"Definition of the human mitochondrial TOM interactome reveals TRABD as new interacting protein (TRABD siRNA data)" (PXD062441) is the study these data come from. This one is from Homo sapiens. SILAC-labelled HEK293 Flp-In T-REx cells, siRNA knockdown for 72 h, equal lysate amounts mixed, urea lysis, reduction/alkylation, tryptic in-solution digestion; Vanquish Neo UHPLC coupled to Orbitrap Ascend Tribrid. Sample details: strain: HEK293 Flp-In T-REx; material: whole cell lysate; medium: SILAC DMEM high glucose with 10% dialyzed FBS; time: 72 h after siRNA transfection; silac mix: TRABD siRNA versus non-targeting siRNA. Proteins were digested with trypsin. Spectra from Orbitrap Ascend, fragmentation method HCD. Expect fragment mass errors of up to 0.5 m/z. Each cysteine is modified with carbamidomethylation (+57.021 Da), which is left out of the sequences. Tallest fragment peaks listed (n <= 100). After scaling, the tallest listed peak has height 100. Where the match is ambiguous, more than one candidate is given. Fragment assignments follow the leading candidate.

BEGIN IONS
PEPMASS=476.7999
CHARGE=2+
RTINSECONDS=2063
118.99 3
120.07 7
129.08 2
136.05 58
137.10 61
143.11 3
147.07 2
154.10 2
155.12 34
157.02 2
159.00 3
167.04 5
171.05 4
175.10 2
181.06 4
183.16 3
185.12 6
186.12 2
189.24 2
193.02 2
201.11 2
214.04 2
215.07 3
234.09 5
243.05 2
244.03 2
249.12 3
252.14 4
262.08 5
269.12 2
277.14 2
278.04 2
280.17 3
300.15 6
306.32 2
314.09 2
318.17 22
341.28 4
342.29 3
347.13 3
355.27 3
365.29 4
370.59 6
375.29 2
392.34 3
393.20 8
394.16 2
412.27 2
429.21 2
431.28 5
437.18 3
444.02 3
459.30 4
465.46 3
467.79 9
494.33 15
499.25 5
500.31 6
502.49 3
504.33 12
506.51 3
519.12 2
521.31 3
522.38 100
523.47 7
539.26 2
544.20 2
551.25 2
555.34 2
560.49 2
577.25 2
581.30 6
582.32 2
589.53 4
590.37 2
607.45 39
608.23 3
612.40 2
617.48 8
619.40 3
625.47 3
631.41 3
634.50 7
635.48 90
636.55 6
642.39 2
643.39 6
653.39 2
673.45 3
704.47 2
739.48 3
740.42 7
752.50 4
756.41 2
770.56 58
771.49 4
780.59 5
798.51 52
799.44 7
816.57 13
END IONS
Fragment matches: 155.12 (y1); 318.17 (y2); 431.28 (y3); 673.45 (y5); 280.17 (b2); 393.20 (b3); 522.38 (b4); 635.48 (b5); 798.51 (b6); 137.10 (y1-H2O); 300.15 (y2-H2O); 375.29 (b3-H2O); 504.33 (b4-H2O); 617.48 (b5-H2O); 365.29 (a3); 494.33 (a4); 467.79 (parent-H2O++); 136.05 (imm Y); 394.16 (b3 isotope); 523.47 (b4 isotope); 636.55 (b5 isotope); 799.44 (b6 isotope)
Match: R(+10)LIELYK(+8) (0.99)
Modified residues: a heavy SILAC label on R1 and a heavy SILAC label on K7
Chemical formula: C32[13C]12H75N5[15N]6O11
Matched intensity: 60%
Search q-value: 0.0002
Protein: Transaldolase (TALDO1, P37837)
Taxon: Homo sapiens
Precursor neutral mass: 951.585 Da